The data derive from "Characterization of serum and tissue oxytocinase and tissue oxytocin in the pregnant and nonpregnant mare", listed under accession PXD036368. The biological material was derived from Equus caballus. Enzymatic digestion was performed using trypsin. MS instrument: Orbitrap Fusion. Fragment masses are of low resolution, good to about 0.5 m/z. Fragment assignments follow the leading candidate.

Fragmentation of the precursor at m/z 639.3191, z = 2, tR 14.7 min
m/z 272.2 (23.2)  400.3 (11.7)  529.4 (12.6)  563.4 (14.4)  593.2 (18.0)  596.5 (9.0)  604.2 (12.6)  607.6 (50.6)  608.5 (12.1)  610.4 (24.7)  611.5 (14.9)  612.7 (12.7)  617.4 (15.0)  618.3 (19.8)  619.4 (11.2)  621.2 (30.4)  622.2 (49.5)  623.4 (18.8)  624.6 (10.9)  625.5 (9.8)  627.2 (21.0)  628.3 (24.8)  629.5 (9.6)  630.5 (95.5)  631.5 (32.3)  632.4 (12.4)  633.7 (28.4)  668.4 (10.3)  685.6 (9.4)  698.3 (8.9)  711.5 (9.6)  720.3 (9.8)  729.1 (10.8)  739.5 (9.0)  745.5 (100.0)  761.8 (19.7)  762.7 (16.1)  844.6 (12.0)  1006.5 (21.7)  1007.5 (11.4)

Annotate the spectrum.
272.2 is y2 | 400.3 is y3 | 610.4 is y5 | 711.5 is y6 | 529.4 is y9^2+ | 668.4 is b6 | 1006.5 is b9 | 630.5 is p-H2O^2+ | 1007.5 is b9 13C

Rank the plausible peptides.
GYAQM[Oxidation]TPIQPR - very high, 99%

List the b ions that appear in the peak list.
b6 and b9.